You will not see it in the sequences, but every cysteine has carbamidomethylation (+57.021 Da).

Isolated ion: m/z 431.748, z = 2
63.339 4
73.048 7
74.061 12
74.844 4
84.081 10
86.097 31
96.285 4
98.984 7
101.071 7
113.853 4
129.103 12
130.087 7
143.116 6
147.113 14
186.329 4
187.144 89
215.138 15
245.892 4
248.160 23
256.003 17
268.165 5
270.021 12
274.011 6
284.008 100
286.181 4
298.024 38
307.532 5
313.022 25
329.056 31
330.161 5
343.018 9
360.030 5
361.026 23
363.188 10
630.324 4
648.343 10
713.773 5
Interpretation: TLATIDTK, probability 98%
Mods: none
Theoretical neutral mass: 861.4807 Da
Explained intensity: 40%
Cleavages seen: 5 of 7
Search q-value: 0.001
Source protein: DNA polymerase I (polA, P59199)
Position in protein: 247-254
Protein's organism: Streptococcus pneumoniae
Precursor neutral mass: 861.481 Da
Order not fixed by the main ion series: T1-L2, T4-I5
Assignments:
63.339 4 n/a
73.048 7 n/a
74.061 12 a1
74.844 4 n/a
84.081 10 K-17 immonium
86.097 31 L/I immonium
96.285 4 n/a
98.984 7 n/a
101.071 7 n/a
113.853 4 n/a
129.103 12 y1-18
130.087 7 y1-17
143.116 6 n/a
147.113 14 y1
186.329 4 n/a
187.144 89 a2
215.138 15 b2
245.892 4 n/a
248.160 23 y2
256.003 17 n/a
268.165 5 b3-18
270.021 12 n/a
274.011 6 n/a
284.008 100 n/a
286.181 4 b3
298.024 38 n/a
307.532 5 n/a
313.022 25 n/a
329.056 31 n/a
330.161 5 n/a
343.018 9 n/a
360.030 5 n/a
361.026 23 n/a
363.188 10 y3
630.324 4 n/a
648.343 10 n/a
713.773 5 n/a

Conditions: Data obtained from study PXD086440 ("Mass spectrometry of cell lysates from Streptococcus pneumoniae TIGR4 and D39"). Species listed for the study: Streptococcus pneumoniae TIGR4 and Streptococcus pneumoniae D39. The digest was prepared with trypsin. These spectra were measured on Q Exactive HF.